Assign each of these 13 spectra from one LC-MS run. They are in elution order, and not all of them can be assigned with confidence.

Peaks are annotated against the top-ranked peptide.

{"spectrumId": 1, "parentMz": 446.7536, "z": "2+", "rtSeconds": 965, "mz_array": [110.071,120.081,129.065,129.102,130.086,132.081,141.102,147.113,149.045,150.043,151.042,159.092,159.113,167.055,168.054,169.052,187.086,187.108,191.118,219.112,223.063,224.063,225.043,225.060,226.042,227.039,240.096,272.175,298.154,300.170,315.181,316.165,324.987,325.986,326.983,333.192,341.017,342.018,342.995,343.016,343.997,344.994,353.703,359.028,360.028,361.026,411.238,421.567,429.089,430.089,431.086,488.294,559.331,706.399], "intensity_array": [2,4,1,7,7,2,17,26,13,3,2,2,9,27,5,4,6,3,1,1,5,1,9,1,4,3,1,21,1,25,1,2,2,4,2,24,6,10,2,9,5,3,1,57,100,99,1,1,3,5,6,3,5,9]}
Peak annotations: nothing assigned
Peptide call: no peptide assigned
Precursor neutral mass: 891.493 Da

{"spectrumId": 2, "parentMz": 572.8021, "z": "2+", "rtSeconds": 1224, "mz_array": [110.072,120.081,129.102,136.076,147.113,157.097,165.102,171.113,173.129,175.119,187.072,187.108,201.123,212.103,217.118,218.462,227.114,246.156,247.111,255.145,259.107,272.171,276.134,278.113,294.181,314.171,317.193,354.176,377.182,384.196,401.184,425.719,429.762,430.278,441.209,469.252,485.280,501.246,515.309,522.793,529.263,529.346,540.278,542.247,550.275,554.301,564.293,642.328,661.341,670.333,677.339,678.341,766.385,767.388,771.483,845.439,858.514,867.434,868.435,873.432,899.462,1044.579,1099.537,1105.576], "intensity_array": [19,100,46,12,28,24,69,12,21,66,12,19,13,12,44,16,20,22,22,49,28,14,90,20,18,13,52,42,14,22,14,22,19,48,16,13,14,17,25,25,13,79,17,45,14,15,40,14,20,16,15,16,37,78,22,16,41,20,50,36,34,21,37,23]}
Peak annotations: nothing assigned
Peptide call: unidentified
Precursor neutral mass: 1143.590 Da

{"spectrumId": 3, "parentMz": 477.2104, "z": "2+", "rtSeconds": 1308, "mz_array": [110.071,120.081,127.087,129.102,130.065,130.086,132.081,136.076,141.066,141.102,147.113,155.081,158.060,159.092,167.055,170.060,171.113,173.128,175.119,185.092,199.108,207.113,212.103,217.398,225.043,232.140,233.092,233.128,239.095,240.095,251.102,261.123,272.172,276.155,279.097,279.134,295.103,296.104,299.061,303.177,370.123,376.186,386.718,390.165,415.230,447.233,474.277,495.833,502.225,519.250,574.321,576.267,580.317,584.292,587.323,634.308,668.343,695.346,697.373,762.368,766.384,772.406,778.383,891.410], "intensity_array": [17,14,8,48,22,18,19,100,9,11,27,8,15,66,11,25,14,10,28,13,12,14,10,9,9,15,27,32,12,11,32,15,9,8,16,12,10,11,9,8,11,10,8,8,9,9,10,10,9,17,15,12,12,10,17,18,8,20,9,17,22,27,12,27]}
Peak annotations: nothing assigned
Peptide call: not identified
Precursor neutral mass: 952.406 Da

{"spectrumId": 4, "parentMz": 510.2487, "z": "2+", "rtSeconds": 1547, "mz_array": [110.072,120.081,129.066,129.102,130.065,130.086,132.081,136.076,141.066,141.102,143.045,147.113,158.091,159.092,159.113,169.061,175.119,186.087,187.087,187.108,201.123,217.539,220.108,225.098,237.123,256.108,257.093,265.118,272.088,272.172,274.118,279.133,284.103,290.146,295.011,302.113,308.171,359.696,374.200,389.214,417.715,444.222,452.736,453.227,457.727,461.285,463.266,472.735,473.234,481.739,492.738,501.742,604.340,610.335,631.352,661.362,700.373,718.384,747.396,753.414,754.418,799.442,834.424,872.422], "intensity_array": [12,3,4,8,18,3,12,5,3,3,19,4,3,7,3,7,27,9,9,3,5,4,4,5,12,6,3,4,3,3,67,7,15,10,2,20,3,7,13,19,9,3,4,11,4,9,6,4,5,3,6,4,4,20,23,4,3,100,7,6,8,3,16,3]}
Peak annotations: y5+ (718.384); a2+ (274.118); y1+ (175.119); y4+ (631.352); b2+ (302.113); y3+ (389.214); b2-H2O+ (284.103); y2+ (290.146); Imm-W (159.092); y5++ (359.696); y6++ (452.736); y6-NH3++ (444.222); y5-H2O+ (700.373); y1-NH3+ (158.091)
Peptide call: DWSK(+114.04)VDR (98%)
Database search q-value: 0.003 | Precursor neutral mass: 1018.483 Da

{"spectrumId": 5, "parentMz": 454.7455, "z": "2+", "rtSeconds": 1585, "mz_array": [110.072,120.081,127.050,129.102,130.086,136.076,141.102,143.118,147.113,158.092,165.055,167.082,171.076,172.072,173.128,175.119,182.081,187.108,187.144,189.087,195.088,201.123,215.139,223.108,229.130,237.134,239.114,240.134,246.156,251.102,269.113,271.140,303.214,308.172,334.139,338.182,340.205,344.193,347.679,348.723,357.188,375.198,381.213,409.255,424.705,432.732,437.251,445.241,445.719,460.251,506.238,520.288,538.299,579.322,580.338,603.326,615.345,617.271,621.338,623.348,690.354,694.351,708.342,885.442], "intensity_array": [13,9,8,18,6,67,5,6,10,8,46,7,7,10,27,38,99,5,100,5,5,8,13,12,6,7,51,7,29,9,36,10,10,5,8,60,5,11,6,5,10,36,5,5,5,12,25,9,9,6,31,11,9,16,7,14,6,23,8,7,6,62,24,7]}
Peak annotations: a2+ (187.144); y5+ (694.351); y1+ (175.119); y4+ (579.322); b2+ (215.139); y2+ (303.214); Imm-F (120.081); y1-NH3+ (158.092); y5++ (347.679)
Peptide call: TIDFEKR (40%); alternatively something unlisted (60%)
Precursor neutral mass: 907.476 Da

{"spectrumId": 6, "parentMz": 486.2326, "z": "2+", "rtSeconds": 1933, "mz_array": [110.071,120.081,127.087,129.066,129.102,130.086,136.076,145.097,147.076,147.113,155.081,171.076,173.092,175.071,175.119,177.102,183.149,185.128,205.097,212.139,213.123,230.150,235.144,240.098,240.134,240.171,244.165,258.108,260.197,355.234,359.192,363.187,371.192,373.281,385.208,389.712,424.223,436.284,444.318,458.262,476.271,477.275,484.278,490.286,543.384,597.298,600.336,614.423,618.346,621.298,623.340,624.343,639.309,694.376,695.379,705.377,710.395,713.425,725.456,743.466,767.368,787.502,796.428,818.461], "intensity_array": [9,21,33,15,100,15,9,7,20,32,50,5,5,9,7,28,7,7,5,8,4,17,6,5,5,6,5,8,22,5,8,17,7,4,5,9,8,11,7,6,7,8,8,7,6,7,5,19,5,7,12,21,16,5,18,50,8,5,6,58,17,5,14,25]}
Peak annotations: nothing assigned
Peptide call: unidentified
Precursor neutral mass: 970.451 Da
Seems to contain ions of: TKEAVALLK, 2+, precursor 486.81. Ions: y1+ (147.113); b2+ (230.150); y2+ (260.197); b3+ (359.192); y3+ (373.281); y4+ (444.318); y5+ (543.384); b6+ (600.336); y6+ (614.423); y7+ (743.466)

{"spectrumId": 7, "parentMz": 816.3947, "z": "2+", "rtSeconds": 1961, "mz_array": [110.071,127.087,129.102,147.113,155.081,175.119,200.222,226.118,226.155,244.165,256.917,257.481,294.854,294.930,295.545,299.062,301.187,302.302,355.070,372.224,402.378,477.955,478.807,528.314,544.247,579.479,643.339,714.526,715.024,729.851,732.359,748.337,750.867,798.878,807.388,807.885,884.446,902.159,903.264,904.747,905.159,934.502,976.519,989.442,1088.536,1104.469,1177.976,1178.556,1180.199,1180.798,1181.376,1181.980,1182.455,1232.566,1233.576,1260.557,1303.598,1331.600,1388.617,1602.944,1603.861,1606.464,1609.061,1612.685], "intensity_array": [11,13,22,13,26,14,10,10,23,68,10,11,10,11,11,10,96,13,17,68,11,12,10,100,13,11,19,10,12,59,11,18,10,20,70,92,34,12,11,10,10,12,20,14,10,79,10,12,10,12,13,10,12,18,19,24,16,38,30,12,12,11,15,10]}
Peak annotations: nothing assigned
Peptide call: unidentified
Precursor neutral mass: 1630.775 Da

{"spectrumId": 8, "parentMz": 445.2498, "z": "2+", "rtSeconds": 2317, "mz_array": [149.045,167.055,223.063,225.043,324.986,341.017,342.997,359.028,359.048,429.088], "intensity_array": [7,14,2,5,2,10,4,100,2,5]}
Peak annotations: nothing assigned
Peptide call: TVQIAAMR (45%); alternatively something unlisted (55%)
Precursor neutral mass: 888.485 Da

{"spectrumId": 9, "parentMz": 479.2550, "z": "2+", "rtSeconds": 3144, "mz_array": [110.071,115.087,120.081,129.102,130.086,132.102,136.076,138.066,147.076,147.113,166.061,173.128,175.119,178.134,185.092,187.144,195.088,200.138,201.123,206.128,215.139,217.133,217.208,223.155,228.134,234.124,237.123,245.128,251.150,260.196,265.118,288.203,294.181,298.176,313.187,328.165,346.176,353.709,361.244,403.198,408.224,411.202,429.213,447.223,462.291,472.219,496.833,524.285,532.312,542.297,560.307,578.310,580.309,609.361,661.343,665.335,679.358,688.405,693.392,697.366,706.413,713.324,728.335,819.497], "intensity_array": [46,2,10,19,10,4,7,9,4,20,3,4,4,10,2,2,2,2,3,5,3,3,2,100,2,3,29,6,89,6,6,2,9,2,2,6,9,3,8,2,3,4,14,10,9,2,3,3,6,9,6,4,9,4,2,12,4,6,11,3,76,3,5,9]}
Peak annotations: a2+ (237.123); y1+ (147.113); y1-H2O+ (129.102); y6+ (693.392); y1-NH3+ (130.086); Imm-F (120.081); y5+ (580.309); y2+ (294.181); Imm-Y (136.076); b2+ (265.118); y3+ (408.224)
Peptide call: TYITANFK (80%); alternatively something unlisted (20%)
Precursor neutral mass: 956.495 Da
Likely also present: HLPFTTLK, 2+, precursor 478.78. Ions: b2+ (251.150); y2+ (260.196); y3+ (361.244); y4+ (462.291); y5+ (609.361); b6+ (697.366); y6+ (706.413); y7+ (819.497)

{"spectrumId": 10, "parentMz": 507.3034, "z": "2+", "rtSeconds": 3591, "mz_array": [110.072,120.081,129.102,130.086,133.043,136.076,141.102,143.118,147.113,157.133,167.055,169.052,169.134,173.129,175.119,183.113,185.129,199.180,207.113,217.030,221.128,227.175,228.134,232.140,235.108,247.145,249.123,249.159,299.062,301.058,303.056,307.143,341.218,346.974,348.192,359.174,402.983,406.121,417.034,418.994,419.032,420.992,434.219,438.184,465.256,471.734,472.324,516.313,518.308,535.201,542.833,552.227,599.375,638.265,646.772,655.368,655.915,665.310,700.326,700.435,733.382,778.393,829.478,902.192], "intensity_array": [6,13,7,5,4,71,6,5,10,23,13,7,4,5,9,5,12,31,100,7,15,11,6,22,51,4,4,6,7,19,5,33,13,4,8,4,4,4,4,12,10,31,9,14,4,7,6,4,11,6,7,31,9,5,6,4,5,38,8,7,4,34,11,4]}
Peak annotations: a2+ (157.133); b2+ (185.129); y7+ (829.478); y1+ (147.113); y1-H2O+ (129.102); y6+ (700.435); y1-NH3+ (130.086); y4+ (516.313)
Peptide call: ALEALQQLK (55%); alternatively something unlisted (45%)
Precursor neutral mass: 1012.592 Da
Likely also present: AYLLNMC(+57.02)K, 2+, precursor 506.75. Ions: b2+ (235.108); y2+ (307.143); b3+ (348.192); y3+ (438.184); y4+ (552.227); y5+ (665.310); y6+ (778.393)

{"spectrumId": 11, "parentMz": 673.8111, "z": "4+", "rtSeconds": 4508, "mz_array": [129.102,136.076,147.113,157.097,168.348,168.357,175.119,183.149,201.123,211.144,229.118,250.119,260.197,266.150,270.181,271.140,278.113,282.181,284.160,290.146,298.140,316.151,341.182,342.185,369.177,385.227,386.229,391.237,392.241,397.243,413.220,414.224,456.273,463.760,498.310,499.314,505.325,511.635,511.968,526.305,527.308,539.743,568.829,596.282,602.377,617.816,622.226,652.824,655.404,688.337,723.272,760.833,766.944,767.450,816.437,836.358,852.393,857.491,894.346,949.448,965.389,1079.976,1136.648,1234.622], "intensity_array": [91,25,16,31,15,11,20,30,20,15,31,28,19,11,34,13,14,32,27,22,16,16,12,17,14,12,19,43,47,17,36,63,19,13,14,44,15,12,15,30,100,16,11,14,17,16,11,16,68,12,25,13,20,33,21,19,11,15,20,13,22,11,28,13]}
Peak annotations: nothing assigned
Peptide call: unknown
Precursor neutral mass: 2691.215 Da

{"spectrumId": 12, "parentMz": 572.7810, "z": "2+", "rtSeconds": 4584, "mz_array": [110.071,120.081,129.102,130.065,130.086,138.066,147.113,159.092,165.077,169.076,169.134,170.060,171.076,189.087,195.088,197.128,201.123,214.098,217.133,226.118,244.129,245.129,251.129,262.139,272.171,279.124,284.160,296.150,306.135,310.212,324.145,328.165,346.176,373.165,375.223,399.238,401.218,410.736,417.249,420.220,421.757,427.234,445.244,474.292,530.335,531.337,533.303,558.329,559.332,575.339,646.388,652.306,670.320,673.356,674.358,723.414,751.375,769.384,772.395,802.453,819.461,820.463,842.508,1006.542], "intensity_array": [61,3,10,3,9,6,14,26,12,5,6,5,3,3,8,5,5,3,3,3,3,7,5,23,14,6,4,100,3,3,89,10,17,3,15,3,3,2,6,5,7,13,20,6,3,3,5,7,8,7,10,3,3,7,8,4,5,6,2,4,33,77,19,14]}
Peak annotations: nothing assigned
Peptide call: unknown
Precursor neutral mass: 1143.547 Da

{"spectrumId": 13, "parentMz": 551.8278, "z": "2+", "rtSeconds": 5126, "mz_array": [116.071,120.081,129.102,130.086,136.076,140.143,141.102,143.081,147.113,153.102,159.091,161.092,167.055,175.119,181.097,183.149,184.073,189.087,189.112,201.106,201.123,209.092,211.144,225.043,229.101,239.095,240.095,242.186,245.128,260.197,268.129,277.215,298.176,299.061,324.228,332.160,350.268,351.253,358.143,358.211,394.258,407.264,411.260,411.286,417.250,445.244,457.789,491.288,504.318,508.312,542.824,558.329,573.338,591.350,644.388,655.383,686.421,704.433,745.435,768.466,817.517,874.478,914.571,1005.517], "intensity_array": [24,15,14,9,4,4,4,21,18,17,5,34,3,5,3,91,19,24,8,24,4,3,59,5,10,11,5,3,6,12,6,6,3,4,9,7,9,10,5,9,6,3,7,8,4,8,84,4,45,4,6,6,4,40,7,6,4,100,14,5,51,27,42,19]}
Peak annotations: y6+ (704.433); int PL-CO (183.149); y8++ (457.789); int PL (211.144); y7+ (817.517); y4+ (504.318); y8+ (914.571); y5+ (591.350); a2+ (161.092); b2+ (189.087); y1+ (147.113); Imm-F (120.081); y1-H2O+ (129.102); y2+ (260.197); y1-NH3+ (130.086); int PLL (324.228); int PFL (358.211); int LSPF (445.244); int SPF (332.160); int PLLS (411.260); int PLLSPF (655.383); b3-H2O+ (268.129); int PF (245.128); p-H2O++ (542.824); y5-H2O+ (573.338); y9++ (508.312); y6-H2O+ (686.421); int LS (201.123); int LSP (298.176); y3+ (407.264); y2-H2O+ (242.186)
Peptide call: STPLLSPFLK (99%)
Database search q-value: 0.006 | Precursor neutral mass: 1101.641 Da

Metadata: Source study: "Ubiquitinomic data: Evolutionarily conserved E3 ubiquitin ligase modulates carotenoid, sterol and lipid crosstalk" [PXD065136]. Organism: Phaffia rhodozyma. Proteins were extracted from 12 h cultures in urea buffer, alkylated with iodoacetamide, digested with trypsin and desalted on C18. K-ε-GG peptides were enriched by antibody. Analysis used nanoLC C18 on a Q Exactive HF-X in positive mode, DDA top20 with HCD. Sample details: strain: CBS 6938; genotype: wild type; material: cells; time: 12 h culture; extract: K-ε-GG ubiquitin remnant peptide enrichment. Protease used: trypsin. Measured on Q Exactive HF-X (HCD).